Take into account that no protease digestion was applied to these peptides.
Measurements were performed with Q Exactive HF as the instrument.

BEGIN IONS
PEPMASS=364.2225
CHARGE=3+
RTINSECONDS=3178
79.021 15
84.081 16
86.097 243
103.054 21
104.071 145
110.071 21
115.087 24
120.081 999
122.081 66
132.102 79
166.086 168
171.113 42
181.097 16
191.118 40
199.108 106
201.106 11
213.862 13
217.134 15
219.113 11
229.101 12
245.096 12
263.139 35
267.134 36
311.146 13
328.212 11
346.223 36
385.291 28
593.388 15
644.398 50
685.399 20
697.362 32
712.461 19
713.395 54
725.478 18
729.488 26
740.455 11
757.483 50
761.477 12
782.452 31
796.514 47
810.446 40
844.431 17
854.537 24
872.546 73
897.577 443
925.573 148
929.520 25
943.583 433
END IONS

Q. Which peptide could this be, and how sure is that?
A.
* FAIRRLPAF [0.99]

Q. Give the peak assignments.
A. 120.081 Imm-F | 897.577 a8 | 943.583 y8 | 86.097 Imm-L/I | 166.086 y1 | 925.573 b8 | 872.546 y7 | 757.483 b6 | 644.398 b5 | 191.118 a2 | 729.488 a6 | 854.537 b7 | 740.455 b6-NH3 | 219.113 b2

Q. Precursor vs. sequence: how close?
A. That is an error of +0.9 ppm, since the calculated m/z is 364.2222.

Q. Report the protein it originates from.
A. BOS complex subunit NCLN (NCLN, Q969V3, Homo sapiens), residues 375 to 383.

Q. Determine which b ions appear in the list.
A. b2, b5, b6, b7 and b8.